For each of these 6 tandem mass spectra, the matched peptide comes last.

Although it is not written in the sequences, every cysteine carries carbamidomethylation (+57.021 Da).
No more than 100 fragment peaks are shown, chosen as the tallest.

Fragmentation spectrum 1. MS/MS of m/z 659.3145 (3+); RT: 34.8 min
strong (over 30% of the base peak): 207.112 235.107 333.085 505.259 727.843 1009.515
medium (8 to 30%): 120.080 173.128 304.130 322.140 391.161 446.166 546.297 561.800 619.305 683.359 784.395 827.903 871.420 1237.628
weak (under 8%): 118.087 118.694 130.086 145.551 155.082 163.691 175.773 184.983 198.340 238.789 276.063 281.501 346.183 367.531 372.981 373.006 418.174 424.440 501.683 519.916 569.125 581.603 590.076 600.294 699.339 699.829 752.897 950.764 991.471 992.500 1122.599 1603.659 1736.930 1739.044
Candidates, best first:
- SFSSLGCDLPQTHSLGNR (confident)
Modifications: only the fixed ones
Precursor neutral mass: 1974.922 Da
Stretches of unproven order: S1-F2, S4-L5, P10-Q11, S14-L15, G16-R18
What each peak is: immonium F at 120.080, a2 at 207.112, b2 at 235.107, internal-CD at 276.063, b3-H2O at 304.130, b3 at 322.140, internal-GCD at 333.085, y3 at 346.183, b4-H2O at 391.161, internal-SLGC at 418.174, y9++ at 505.259, y5 at 546.297, y10++ at 561.800, y6 at 683.359, y12++ at 699.339, y13++ at 727.843, y7 at 784.395, y15++ at 827.903, y16++ at 871.420, y9-NH3 at 992.500, y9 at 1009.515, y10 at 1122.599, y11 at 1237.628

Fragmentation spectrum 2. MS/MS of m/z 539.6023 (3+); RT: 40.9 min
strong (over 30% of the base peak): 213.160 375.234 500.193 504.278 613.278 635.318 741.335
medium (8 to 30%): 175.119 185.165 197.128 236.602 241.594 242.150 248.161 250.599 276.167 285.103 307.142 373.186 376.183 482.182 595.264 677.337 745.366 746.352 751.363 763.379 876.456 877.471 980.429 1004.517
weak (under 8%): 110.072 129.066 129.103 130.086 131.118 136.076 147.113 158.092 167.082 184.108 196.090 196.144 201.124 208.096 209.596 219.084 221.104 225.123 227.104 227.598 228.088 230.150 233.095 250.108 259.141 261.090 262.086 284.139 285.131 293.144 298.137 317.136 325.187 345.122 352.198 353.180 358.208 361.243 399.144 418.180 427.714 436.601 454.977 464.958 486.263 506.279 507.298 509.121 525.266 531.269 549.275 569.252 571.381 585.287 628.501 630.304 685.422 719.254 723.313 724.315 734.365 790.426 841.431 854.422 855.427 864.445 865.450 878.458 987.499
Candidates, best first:
- HM[Oxidation]NTLQLQMEVTR (confident)
Modifications: oxidation on M2
Precursor neutral mass: 1615.785 Da
Stretches of unproven order: H1-M2
What each peak is: immonium H at 110.072, y1-NH3 at 158.092, y1 at 175.119, internal-VT at 201.124, b2-CH4SO at 221.104, internal-ME-CO at 233.095, b4-H2O++ at 241.594, internal-LQ at 242.150, b4++ at 250.599, y2-NH3 at 259.141, internal-ME at 261.090, internal-M[Oxidation]N at 262.086, y2 at 276.167, b2 at 285.103, b5-H2O++ at 298.137, b5++ at 307.142, y3-NH3 at 358.208, y6-H2O++ at 373.186, y3 at 375.234, b3 at 399.144, b7++ at 427.714, b4-H2O at 482.182, y4-H2O at 486.263, b4 at 500.193, y4 at 504.278, b5-CH4SO at 549.275, b5-H2O at 595.264, b5 at 613.278, y5 at 635.318, b6-CH4SO at 677.337, b6-NH3 at 724.315, b6 at 741.335, y6-H2O at 745.366, y6-NH3 at 746.352, y6 at 763.379, b7-CH4SO at 790.426, b7 at 854.422, b7 M+1 at 855.427, y7 at 876.456, y8-NH3 at 987.499, y8 at 1004.517

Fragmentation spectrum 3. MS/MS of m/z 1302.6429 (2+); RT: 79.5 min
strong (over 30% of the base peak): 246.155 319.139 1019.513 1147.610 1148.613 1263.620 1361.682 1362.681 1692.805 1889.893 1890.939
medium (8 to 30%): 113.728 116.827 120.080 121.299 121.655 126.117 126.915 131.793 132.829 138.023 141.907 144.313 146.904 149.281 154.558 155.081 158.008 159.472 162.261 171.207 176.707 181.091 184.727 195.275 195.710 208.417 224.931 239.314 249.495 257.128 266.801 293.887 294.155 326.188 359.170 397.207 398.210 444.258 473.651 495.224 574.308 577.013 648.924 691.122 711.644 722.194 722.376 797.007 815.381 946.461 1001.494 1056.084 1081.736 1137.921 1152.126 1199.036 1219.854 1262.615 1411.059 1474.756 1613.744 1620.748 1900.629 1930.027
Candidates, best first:
- [Carbamyl]-AFGPGLEPTGCIVDKPAEFTIDAR (probable)
Modifications: carbamylation on the N-terminus
Precursor neutral mass: 2603.271 Da
Stretches of unproven order: A1-G3, P4-I12, P16-E18, F19-D22, A23-R24
What each peak is: immonium F at 120.080, y2 at 246.155, b3 at 319.139, internal-FGPG at 359.170, internal-PGLE at 397.207, y6 at 722.376, y9-H2O at 1001.494, y9 at 1019.513, y10 at 1147.610, y10 M+1 at 1148.613, y11 at 1262.615, y11 M+1 at 1263.620, y12 at 1361.682, y12 M+1 at 1362.681

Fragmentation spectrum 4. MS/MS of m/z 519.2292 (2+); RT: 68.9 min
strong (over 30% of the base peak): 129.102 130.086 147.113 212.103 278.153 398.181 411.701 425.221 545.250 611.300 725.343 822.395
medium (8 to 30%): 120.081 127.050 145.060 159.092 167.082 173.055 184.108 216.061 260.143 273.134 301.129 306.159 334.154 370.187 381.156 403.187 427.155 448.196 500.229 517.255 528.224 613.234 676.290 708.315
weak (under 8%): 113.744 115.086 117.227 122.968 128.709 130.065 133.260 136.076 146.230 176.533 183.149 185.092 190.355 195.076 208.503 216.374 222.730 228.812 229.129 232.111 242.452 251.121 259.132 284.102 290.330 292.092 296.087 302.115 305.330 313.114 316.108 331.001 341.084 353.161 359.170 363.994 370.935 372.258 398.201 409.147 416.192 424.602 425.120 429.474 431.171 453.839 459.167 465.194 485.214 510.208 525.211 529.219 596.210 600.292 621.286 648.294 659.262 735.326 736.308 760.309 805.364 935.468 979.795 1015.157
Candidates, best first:
- [Carbamyl]-GDPNWFMK (confident)
Modifications: carbamylation on the N-terminus
Precursor neutral mass: 1036.444 Da
Stretches of unproven order: G1-D2
What each peak is: immonium F at 120.081, y1-H2O at 129.102, y1-NH3 at 130.086, y1 at 147.113, immonium W at 159.092, internal-PN-CO at 184.108, internal-PN at 212.103, b2 at 216.061, y2-H2O at 260.143, internal-NW-CO at 273.134, y2 at 278.153, internal-NW at 301.129, internal-WF-CO at 306.159, b3 at 313.114, internal-WF at 334.154, internal-PNW at 398.181, y6-NH3++ at 403.187, b4-H2O at 409.147, y6++ at 411.701, y3 at 425.221, b4 at 427.155, internal-NWF at 448.196, internal-WFM at 465.194, internal-PNWF at 545.250, b5-NH3 at 596.210, y4 at 611.300, b5 at 613.234, internal-PNWFM at 676.290, y5-NH3 at 708.315, y5 at 725.343, b6 at 760.309, y6-NH3 at 805.364, y6 at 822.395

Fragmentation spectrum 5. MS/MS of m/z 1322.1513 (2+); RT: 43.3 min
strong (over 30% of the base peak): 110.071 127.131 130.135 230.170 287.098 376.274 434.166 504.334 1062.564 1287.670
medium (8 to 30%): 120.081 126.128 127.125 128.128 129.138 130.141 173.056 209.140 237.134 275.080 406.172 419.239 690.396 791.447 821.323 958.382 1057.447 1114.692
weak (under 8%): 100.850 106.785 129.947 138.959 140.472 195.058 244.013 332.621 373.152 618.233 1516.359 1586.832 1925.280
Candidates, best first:
- [Carbamyl]-ENFCNIHVSLVPQPSSTGEQKTK (probable)
Modifications: carbamylation on the N-terminus
Precursor neutral mass: 2642.288 Da
Stretches of unproven order: C4-I6, S9-K23
What each peak is: immonium H at 110.071, immonium F at 120.081, b1 at 173.056, internal-HV-CO at 209.140, internal-HV at 237.134, internal-CN at 275.080, b2 at 287.098, a3 at 406.172, b3 at 434.166, b6 at 821.323, b7 at 958.382, b8 at 1057.447, y15 at 1586.832

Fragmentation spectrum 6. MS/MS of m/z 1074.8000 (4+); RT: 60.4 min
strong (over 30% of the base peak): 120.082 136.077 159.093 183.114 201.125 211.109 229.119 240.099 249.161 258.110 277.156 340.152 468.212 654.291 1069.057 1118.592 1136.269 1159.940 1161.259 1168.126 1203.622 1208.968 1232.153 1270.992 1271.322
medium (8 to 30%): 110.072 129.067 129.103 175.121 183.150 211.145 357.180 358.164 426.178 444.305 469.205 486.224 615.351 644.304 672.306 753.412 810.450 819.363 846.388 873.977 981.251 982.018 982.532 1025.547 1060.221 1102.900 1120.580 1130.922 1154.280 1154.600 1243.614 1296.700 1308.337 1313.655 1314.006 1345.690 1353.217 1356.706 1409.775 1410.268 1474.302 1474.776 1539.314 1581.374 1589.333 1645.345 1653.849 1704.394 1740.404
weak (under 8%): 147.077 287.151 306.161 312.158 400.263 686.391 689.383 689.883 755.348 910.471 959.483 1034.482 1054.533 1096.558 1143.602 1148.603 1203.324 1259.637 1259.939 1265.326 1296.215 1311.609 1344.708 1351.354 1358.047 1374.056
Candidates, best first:
- EVEQWFATQTEELNKQVVSSSEQLQSYQAEIIELRR (confident)
Modifications: none
Precursor neutral mass: 4295.171 Da
Stretches of unproven order: E1-V2, T8-Q9, T10-E11, S21-E22, Q23-L24, S26-E30, I31-E33, L34-R35
What each peak is: immonium F at 120.082, immonium Y at 136.077, immonium W at 159.093, y1 at 175.121, a2 at 201.125, b2-H2O at 211.109, b2 at 229.119, internal-EQ-H2O at 240.099, internal-EQ at 258.110, b3-H2O at 340.152, internal-VEQ at 357.180, b3 at 358.164, y6++ at 400.263, y3 at 444.305, b4-H2O at 468.212, b4-NH3 at 469.205, b4 at 486.224, a5 at 644.304, b5-H2O at 654.291, b5 at 672.306, y11++ at 689.383, y11++ M+1 at 689.883, y12++ at 753.412, b6 at 819.363, y14++ at 873.977, y16++ at 982.018, y17++ at 1025.547, y18++ at 1069.057, y19++ at 1118.592, y29+++ at 1136.269, y30+++ at 1159.940, y20++ at 1168.126, y31+++ at 1208.968, y21++ at 1232.153, y32+++ at 1270.992, y32+++ M+1 at 1271.322, y22++ at 1296.215, y33+++ at 1313.655, y23-NH3++ at 1344.708, y23++ at 1353.217, y34+++ at 1356.706, y24++ at 1409.775, y24++ M+1 at 1410.268, y25++ at 1474.302, y27++ at 1589.333

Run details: Taxon: Homo sapiens. The enzyme used for digestion was trypsin. Fragmentation by HCD.